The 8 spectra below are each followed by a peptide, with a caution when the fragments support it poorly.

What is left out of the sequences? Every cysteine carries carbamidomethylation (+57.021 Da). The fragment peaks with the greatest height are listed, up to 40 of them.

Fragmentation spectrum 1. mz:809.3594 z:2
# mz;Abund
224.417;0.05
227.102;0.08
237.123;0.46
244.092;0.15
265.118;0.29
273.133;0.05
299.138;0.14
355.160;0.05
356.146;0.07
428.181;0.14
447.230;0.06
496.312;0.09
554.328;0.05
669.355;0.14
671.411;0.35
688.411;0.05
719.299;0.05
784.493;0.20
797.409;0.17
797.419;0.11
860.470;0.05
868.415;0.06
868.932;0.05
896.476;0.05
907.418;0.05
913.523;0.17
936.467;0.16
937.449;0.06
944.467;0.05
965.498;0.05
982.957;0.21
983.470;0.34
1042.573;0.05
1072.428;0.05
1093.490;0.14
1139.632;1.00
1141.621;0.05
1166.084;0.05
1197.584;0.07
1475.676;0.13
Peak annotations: none made
Possible peptides: unknown

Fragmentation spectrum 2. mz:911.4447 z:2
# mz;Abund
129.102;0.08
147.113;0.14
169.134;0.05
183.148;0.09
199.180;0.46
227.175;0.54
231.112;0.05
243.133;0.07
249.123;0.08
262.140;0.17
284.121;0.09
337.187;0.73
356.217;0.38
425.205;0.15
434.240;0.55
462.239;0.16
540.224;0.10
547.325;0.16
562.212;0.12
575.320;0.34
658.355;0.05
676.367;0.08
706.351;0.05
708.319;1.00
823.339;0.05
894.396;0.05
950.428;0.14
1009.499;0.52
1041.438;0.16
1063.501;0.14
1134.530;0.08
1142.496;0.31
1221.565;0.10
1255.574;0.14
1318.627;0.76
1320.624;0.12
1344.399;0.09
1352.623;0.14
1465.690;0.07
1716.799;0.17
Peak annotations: none made
Possible peptides: unassigned

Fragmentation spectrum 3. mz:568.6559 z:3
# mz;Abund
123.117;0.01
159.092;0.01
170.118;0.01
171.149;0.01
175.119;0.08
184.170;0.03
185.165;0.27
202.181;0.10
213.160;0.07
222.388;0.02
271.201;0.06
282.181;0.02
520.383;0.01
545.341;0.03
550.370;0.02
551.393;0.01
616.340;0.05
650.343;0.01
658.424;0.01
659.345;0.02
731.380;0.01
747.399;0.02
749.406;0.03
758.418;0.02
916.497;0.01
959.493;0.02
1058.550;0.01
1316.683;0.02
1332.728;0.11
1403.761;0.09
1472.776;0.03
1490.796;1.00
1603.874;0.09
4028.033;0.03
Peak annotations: none made
Possible peptides: unassigned

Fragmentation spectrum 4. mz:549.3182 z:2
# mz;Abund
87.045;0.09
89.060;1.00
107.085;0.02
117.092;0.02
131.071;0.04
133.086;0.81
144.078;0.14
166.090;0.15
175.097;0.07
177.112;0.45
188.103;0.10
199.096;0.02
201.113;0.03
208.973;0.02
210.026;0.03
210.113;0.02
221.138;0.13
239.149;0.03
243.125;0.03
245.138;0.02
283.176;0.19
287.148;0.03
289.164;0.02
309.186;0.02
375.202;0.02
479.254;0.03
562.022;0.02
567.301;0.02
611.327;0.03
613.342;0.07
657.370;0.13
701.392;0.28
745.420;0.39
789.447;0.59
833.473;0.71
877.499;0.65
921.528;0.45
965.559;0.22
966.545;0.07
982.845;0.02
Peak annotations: none made
Possible peptides: unassigned

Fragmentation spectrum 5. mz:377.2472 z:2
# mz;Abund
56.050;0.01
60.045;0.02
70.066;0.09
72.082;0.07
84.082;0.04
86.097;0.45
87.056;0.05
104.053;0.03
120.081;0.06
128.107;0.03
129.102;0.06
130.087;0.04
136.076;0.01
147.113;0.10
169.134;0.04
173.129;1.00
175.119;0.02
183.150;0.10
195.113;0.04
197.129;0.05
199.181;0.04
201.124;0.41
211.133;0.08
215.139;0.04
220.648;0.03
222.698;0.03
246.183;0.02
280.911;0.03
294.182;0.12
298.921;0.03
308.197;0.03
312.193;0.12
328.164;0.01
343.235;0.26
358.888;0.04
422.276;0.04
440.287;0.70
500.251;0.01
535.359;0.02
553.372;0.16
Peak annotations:
60.045	a1
70.066	imm. P
72.082	imm. V
84.082	imm. K-NH3
86.097	imm. L/I
129.102	y1-H2O
130.087	y1-NH3
147.113	y1
169.134	int(PV-CO)
173.129	a2
195.113	int(PP)
197.129	int(PV)
201.124	b2
220.648	y4^2+
246.183	y2
294.182	int(PPV)
308.197	int(LPP)
343.235	y3
422.276	y4-H2O
440.287	y4
553.372	y5
Possible peptides:
#1 SLLPPVK (85%)
#2 other (15%)
PTMs: none; Precursor error: +0.3 ppm; Cleavages seen: 5 of 6; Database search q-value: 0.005; Organism: Verticillium dahliae

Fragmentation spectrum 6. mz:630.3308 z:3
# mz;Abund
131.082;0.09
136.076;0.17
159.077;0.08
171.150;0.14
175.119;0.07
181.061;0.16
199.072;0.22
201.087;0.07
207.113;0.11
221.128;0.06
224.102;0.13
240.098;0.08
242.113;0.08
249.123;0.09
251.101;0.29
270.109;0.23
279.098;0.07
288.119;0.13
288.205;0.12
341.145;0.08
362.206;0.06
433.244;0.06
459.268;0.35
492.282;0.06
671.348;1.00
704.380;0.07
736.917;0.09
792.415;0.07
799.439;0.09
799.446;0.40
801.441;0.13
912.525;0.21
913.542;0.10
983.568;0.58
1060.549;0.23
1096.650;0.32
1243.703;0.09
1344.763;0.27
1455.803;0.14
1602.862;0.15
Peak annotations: none made
Possible peptides: unassigned

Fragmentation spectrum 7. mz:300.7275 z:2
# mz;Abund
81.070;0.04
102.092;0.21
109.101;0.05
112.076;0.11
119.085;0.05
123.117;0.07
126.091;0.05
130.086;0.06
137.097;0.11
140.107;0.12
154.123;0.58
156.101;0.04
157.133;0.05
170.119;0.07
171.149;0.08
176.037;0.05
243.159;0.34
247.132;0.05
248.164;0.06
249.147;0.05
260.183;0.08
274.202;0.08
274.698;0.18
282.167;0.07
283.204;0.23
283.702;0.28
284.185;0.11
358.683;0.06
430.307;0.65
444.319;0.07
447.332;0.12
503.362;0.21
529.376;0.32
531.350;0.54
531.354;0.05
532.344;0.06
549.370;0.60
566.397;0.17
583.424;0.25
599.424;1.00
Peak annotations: none made
Possible peptides: none found

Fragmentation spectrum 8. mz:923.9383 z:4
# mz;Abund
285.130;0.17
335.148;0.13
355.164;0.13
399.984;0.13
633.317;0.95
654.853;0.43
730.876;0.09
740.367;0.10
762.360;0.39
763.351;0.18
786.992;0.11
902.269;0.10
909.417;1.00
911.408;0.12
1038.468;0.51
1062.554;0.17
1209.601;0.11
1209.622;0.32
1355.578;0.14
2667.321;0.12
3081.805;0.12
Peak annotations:
335.148	y2
633.317	y5
654.853	b12^2+
740.367	b14-NH3^2+
762.360	y6
909.417	y7
1038.468	y8
1062.554	b10
1209.622	b11
1355.578	y11
Possible peptides:
#1 AIKHPEADSLFVSTIAMGDPAGEDTTEFEGQICR (90%)
PTMs: only the fixed ones; Precursor error: +2.9 ppm; Cleavages seen: 9 of 33; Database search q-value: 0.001

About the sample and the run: The sample was sourced from Verticillium dahliae JR2. Digestion: trypsin. Analysis was carried out on Q Exactive HF. Fragment peaks have been charge-reduced to 1+ wherever their charge could be determined.